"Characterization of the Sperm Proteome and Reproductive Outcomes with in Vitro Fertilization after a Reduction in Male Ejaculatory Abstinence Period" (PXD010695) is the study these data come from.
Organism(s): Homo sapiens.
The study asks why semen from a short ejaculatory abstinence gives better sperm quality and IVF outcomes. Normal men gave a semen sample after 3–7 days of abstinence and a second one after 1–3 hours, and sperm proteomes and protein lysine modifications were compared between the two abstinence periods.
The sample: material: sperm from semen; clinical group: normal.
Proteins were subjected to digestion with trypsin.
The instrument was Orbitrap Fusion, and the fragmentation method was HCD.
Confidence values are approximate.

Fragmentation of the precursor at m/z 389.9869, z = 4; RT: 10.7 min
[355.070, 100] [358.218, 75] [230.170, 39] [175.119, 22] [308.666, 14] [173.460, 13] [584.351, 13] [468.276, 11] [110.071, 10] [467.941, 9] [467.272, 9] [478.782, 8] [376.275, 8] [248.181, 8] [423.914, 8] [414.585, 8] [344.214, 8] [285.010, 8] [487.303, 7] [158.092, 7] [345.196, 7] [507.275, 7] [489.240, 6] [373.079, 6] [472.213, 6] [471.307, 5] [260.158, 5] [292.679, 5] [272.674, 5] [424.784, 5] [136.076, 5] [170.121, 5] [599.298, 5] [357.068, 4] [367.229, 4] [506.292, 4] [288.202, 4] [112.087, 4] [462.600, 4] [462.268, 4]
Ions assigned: 112.087 (imm. R-NH3) | 158.092 (y1-NH3) | 175.119 (y1) | 230.170 (cleaved tag) | 288.202 (y2) | 292.679 (y5++) | 308.666 (b3++) | 345.196 (b1) | 423.914 (b7+++) | 471.307 (y6++) | 478.782 (b4-NH3++) | 487.303 (y4) | 584.351 (y5) | 599.298 (b3-NH3)
Rank 1: (tmt)-DRDK(tmt)PAQIR, probability 99%
Modified residues: a TMT 6/10/11-plex tag on the N-terminus and a TMT 6/10/11-plex tag on K4 | Formula: C61[13C]8H119N19[15N]2O19 | Calculated monoisotopic mass: 1555.9200 Da | Precursor error: -1.0 ppm | Intensity explained: 31% | Bond coverage: 6 of 8 | Measured neutral mass: 1555.918 Da | Stretches of unproven order: R2-D3, A6-Q7